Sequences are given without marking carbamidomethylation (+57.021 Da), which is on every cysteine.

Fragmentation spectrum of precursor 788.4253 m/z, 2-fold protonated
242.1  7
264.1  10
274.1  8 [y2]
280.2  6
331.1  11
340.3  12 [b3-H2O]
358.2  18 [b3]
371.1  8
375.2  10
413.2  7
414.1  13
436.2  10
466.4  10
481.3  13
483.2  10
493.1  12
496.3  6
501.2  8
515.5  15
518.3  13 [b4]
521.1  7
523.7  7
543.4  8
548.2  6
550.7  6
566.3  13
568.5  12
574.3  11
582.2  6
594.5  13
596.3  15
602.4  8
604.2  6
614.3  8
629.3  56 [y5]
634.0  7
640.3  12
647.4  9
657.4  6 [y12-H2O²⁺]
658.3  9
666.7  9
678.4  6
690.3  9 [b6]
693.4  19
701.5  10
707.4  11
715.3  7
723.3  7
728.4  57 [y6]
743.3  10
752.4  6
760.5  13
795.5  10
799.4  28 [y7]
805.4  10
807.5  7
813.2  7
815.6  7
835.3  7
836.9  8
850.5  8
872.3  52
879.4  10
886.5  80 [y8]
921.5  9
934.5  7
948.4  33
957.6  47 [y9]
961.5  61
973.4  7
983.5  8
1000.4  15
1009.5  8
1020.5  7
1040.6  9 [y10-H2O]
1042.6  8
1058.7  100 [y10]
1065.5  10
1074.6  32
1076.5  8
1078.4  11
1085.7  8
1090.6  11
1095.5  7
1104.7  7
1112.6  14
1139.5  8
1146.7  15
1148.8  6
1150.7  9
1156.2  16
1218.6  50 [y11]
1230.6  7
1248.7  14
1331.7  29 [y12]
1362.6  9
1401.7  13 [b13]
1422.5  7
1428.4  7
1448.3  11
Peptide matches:
- FPLCTASAVNQLVR, probability 99%
Calculated monoisotopic mass: 1574.8239 Da; Error: +7.7 ppm; Intensity explained: 37%

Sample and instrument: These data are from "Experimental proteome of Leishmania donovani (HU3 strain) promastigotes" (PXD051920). Sampled organism(s): Leishmania donovani. The sample: strain: HU3; material: promastigote cells; time: mid-logarithmic growth phase; medium: RPMI with 10% fetal bovine serum and hemin. Protein digestion was performed with trypsin. Instrument used: LTQ Orbitrap Velos. Expect fragment mass errors of up to 0.5 m/z.